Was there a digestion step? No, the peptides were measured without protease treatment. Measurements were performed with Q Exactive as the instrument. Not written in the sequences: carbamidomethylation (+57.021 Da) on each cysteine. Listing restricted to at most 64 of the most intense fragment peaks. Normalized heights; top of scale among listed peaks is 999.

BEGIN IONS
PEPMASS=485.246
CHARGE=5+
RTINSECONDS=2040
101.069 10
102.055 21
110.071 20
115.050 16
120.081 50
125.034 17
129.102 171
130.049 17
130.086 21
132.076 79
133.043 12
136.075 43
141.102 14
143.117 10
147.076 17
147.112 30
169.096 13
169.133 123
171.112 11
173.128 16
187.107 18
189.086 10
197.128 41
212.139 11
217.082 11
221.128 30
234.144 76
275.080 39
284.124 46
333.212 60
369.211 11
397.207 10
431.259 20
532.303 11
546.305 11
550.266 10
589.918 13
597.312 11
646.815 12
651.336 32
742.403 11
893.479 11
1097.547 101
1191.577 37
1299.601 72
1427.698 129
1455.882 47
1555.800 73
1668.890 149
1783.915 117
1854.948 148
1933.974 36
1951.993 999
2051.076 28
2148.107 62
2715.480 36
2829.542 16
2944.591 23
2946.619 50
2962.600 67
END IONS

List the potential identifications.
NCPVPADLKKSDGTRTCARLY
Conf.: 99%

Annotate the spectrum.
1951.993 → y17
1668.890 → y14
1854.948 → y16
1427.698 → y12
169.133 → internal PV-28
1783.915 → y15
1097.547 → y9
1555.800 → y13
1299.601 → y11
2148.107 → y19
284.124 → internal PAD
136.075 → imm Y
197.128 → internal PV
275.080 → b2
1933.974 → y17-18
651.336 → y17^3
2051.076 → y18
141.102 → internal PA-28
169.096 → internal PA
133.043 → imm C(cam)
597.312 → b11-17^2
397.207 → internal PADL

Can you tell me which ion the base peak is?
Ion: y17. m/z: 1951.993. Corresponds to the last 17 residues (PADLKKSDGTRTCARLY), charge 1+.

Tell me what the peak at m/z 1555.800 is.
The ion observed at m/z 1555.800 is y13. It represents the last 13 residues (KKSDGTRTCARLY), charge 1+.

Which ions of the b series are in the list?
b2.